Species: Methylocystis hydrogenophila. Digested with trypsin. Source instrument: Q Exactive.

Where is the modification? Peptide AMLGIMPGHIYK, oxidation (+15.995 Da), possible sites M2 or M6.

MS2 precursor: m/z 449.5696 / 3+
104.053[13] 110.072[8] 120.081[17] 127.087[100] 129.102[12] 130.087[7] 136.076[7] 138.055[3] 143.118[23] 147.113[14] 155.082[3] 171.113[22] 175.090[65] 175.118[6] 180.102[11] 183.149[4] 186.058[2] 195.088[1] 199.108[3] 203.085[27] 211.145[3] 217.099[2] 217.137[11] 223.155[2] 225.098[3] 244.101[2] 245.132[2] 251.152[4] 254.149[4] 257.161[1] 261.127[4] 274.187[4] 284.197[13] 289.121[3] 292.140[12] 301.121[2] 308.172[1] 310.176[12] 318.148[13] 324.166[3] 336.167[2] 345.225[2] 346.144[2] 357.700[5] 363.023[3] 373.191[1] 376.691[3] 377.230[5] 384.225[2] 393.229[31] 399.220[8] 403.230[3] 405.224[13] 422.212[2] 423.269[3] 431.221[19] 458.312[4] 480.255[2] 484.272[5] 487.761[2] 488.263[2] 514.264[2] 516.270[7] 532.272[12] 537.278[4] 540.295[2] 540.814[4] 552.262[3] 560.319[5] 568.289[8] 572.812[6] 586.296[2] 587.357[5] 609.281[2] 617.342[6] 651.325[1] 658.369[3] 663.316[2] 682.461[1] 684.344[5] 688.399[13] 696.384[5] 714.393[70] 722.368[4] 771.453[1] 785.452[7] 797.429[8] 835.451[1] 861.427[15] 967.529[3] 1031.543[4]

M6 carries the modification: AMLGIM(ox)PGHIYK. b2+ at 203.085, y7++ at 431.221 and y7+ at 861.427: consistent with M6, not with M2.

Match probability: 0.99
Ion assignments: 104.053 -> immonium M | 110.072 -> immonium H | 129.102 -> y1-H2O+ | 130.087 -> y1-NH3+ | 136.076 -> immonium Y | 147.113 -> y1+ | 175.090 -> a2+ | 203.085 -> b2+ | 284.197 -> LGI internal | 292.140 -> PGH internal | 308.172 -> GHI internal | 310.176 -> y2+ | 318.148 -> GIM(ox) internal | 357.700 -> y6++ | 373.191 -> b4+ | 399.220 -> y7-CH4SO++ | 405.224 -> PGHI internal | 431.221 -> y7++ | 484.272 -> y9-CH4SO++ | 487.761 -> y8++ | 488.263 -> y8++ isotope | 516.270 -> y9++ | 540.814 -> y10-CH4SO++ | 560.319 -> y4+ | 568.289 -> PGHIY internal | 572.812 -> y10++ | 617.342 -> y5+ | 714.393 -> y6+ | 797.429 -> y7-CH4SO+ | 861.427 -> y7+ | 967.529 -> y9-CH4SO+ | 1031.543 -> y9+
Likely interfering peptide: LPTELGLR (2+), giving 175.118 -> y1+ | 211.145 -> b2+ | 345.225 -> y3+ | 458.312 -> y4+ | 688.399 -> y6+ | 785.452 -> y7+